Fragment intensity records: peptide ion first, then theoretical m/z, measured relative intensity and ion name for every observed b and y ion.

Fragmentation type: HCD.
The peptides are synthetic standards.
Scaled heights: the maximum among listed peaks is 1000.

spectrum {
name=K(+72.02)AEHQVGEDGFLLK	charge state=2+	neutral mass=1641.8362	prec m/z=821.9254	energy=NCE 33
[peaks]
147.113, int 720 y1
260.197, int 734 y2
272.160, int 213 b2
373.281, int 287 y3
401.203, int 301 b3
411.224, int 104 y7^2+
411.709, int 20 b7^2+
476.230, int 83 b8^2+
489.269, int 55 y9^2+
520.349, int 47 y4
533.744, int 163 b9^2+
538.262, int 382 b4
553.298, int 31 y10^2+
562.254, int 511 b10^2+
577.371, int 406 y5
621.828, int 236 y11^2+
635.789, int 88 b11^2+
666.321, int 684 b5
686.349, int 114 y12^2+
692.331, int 37 b12^2+
692.398, int 166 y6
721.867, int 115 y13^2+
765.389, int 623 b6
878.462, int 633 y8
951.453, int 226 b8
977.530, int 542 y9
1066.480, int 391 b9
1105.589, int 364 y10
1123.501, int 693 b10
1270.570, int 1000 b11
1371.690, int 103 y12
1383.654, int 612 b12
1442.727, int 25 y13
1496.738, int 195 b13
}

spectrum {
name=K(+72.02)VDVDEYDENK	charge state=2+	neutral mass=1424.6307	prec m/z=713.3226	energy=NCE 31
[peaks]
147.113, int 145 y1
261.156, int 286 y2
300.192, int 487 b2
315.161, int 4 b5^2+
390.198, int 180 y3
415.219, int 618 b3
505.225, int 213 y4
514.287, int 72 b4
629.314, int 17 b5
668.289, int 300 y5
758.357, int 16 b6
797.331, int 165 y6
912.358, int 388 y7
921.420, int 7 b7
1011.427, int 272 y8
1036.447, int 19 b8
1126.453, int 1000 y9
1165.490, int 9 b9
1225.522, int 180 y10
}

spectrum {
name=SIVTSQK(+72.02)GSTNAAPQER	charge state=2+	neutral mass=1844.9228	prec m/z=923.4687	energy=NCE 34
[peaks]
175.119, int 205 y1
201.123, int 502 b2
300.192, int 140 b3
304.162, int 48 y2
401.239, int 118 b4
529.273, int 1000 y4
600.310, int 322 y5
616.330, int 41 b6
671.347, int 122 y6
785.390, int 111 y7
816.446, int 56 b7
886.438, int 144 y8
973.470, int 143 y9
1030.491, int 871 y10
1230.607, int 372 y11
1246.627, int 30 b12
1358.666, int 118 y12
1445.698, int 265 y13
1546.746, int 173 y14
1645.814, int 33 y15
}

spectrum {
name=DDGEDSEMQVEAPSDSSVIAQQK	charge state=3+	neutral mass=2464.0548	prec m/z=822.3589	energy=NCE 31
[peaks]
147.113, int 472 y1
231.061, int 251 b2
275.171, int 219 y2
288.083, int 203 b3
294.179, int 12 y5^2+
403.230, int 264 y3
417.125, int 190 b4
474.267, int 1000 y4
488.259, int 54 y9^2+
532.152, int 140 b5
580.301, int 881 y11^2+
587.351, int 760 y5
615.820, int 174 y12^2+
619.184, int 79 b6
686.420, int 246 y6
748.227, int 371 b7
773.452, int 320 y7
793.905, int 83 y15^2+
860.484, int 215 y8
879.267, int 223 b8
967.462, int 26 y18^2+
975.511, int 155 y9
1007.326, int 382 b9
1024.976, int 14 y19^2+
1062.543, int 271 y10
1089.497, int 37 y20^2+
1106.394, int 189 b10
1159.595, int 955 y11
1230.632, int 159 y12
1235.437, int 48 b11
1306.474, int 33 b12
1359.675, int 38 y13
1403.527, int 19 b13
}

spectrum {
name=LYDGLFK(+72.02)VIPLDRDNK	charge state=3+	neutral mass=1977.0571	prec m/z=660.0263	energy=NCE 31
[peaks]
147.113, int 333 y1
261.156, int 433 y2
277.155, int 96 b2
324.159, int 8 y5^2+
392.182, int 93 b3
429.227, int 315 y7^2+
449.203, int 86 b4
455.239, int 30 b7^2+
532.284, int 55 y4
562.287, int 44 b5
635.362, int 141 y10^2+
647.311, int 173 y5
708.896, int 34 y11^2+
709.356, int 54 b6
765.438, int 97 y12^2+
793.949, int 40 y13^2+
851.462, int 129 y14^2+
857.448, int 1000 y7
859.462, int 89 b14^2+
909.472, int 64 b7
932.994, int 71 y15^2+
970.532, int 222 y8
1008.540, int 12 b8
1069.600, int 175 y9
1121.624, int 13 b9
1269.716, int 147 y10
1416.785, int 146 y11
}

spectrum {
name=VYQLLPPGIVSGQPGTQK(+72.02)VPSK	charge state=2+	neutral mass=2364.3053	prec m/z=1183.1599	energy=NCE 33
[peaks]
147.113, int 58 y1
234.145, int 98 y2
263.139, int 183 b2
331.198, int 606 y3
391.198, int 1000 b3
430.266, int 53 y4
504.282, int 287 b4
617.366, int 48 b5
630.382, int 48 y5
874.981, int 318 y17^2+
1013.563, int 342 y9
1198.643, int 53 y11
1285.675, int 80 y12
1384.743, int 68 y13
1554.849, int 35 y15
1748.954, int 480 y17
}

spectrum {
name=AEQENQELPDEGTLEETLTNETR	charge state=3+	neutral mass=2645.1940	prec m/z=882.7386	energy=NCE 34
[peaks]
175.119, int 441 y1
201.087, int 128 b2
276.167, int 424 y2
329.146, int 146 b3
405.209, int 132 y3
458.188, int 98 b4
519.252, int 427 y4
572.231, int 109 b5
620.300, int 891 y5
700.290, int 109 b6
733.384, int 541 y6
829.332, int 224 b7
834.432, int 782 y7
852.900, int 138 y15^2+
909.442, int 89 y16^2+
942.416, int 233 b8
963.474, int 877 y8
1092.517, int 1000 y9
1205.601, int 392 y10
1306.649, int 95 y11
1363.670, int 208 y12
1492.713, int 53 y13
1607.740, int 68 y14
1704.792, int 56 y15
}

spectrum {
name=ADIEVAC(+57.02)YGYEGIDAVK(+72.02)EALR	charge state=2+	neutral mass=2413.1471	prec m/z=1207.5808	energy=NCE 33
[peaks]
175.119, int 233 y1
187.071, int 38 b2
288.203, int 65 y2
300.155, int 267 b3
359.240, int 205 y3
429.198, int 438 b4
488.283, int 177 y4
528.266, int 267 b5
599.304, int 80 b6
688.399, int 248 y5
787.467, int 179 y6
858.504, int 533 y7
973.531, int 346 y8
1086.615, int 90 y9
1143.637, int 683 y10
1272.679, int 424 y11
1435.743, int 269 y12
1492.764, int 1000 y13
1655.828, int 493 y14
}

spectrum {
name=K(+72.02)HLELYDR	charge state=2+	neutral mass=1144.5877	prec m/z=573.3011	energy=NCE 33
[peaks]
175.119, int 415 y1
290.146, int 28 y2
338.182, int 811 b2
451.266, int 141 b3
453.209, int 83 y3
473.243, int 550 y7^2+
566.293, int 160 y4
580.309, int 72 b4
693.393, int 51 b5
695.336, int 377 y5
808.420, int 1000 y6
856.456, int 16 b6
945.479, int 165 y7
971.483, int 29 b7
}

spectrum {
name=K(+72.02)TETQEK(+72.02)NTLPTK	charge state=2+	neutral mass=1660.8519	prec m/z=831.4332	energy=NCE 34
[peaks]
147.113, int 142 y1
248.160, int 156 y2
302.171, int 264 b2
345.213, int 1000 y3
431.214, int 159 b3
458.297, int 157 y4
532.261, int 45 b4
559.345, int 71 y5
660.320, int 38 b5
673.388, int 130 y6
789.362, int 246 b6
873.504, int 155 y7
989.479, int 23 b7
1002.547, int 171 y8
1103.521, int 7 b8
1130.605, int 129 y9
1204.569, int 15 b9
1231.653, int 245 y10
1317.653, int 14 b10
1360.695, int 215 y11
1461.743, int 116 y12
}